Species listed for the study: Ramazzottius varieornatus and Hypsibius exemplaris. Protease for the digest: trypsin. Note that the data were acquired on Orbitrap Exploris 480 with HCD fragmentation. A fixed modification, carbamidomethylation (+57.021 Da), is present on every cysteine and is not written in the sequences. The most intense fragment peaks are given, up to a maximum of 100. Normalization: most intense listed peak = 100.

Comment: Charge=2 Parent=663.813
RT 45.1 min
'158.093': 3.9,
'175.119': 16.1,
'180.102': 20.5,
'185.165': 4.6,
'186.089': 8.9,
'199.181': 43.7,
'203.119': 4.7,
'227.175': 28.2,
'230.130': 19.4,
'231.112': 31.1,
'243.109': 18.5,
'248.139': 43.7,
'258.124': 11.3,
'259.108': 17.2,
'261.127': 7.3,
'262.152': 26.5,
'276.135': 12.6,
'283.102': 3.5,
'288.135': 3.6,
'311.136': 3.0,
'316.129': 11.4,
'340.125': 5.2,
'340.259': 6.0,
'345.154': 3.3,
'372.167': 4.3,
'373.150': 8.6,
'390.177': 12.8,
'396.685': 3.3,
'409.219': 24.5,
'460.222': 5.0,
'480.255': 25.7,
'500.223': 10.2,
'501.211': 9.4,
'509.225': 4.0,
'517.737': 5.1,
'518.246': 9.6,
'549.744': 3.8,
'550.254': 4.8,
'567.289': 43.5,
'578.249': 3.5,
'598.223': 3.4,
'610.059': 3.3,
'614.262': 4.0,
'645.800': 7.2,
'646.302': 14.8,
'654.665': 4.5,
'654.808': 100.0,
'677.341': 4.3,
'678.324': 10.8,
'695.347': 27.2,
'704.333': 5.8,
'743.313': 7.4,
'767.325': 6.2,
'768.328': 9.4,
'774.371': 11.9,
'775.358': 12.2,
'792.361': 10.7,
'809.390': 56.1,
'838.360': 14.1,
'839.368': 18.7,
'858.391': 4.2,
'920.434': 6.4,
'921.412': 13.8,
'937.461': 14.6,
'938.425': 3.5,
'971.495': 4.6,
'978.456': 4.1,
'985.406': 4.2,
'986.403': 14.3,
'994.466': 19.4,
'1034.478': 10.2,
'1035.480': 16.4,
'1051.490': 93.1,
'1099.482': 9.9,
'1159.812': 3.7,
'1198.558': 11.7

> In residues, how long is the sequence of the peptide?
Number of residues: 12.

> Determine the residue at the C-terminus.
Arginine (R)

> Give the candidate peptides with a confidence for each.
{"QFGGQNQSAFSR": 0.99}

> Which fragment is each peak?
654.808 prec-H2O^2+ | 1051.490 y10 | 809.390 y7 | 248.139 a2 | 567.289 y5 | 695.347 y6 | 262.152 y2 | 480.255 y4 | 409.219 y3 | 994.466 y9 | 243.109 internal QN | 259.108 b2-NH3 | 175.119 y1 | 390.177 b4 | 276.135 b2 | 1198.558 y11 | 316.129 b3-NH3 | 258.124 b2-H2O | 678.324 y6-NH3 | 792.361 y7-NH3 | 500.223 b5-H2O | 501.211 b5-NH3 | 186.089 internal GQ | 373.150 b4-NH3 | 743.313 b7-NH3 | 517.737 y10-NH3^2+ | 460.222 y8-H2O^2+ | 372.167 b4-H2O | 677.341 y6-H2O | 614.262 b6-H2O | 158.093 y1-NH3 | 396.685 y7-NH3^2+

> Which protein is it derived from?
Uncharacterized protein (RvY_01002-1, A0A1D1UES0, Ramazzottius varieornatus), residues 191 to 202.

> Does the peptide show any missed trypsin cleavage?
None were missed.

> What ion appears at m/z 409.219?
Ion y3 is the peak at m/z 409.219: the last 3 residues (FSR), charge 1+.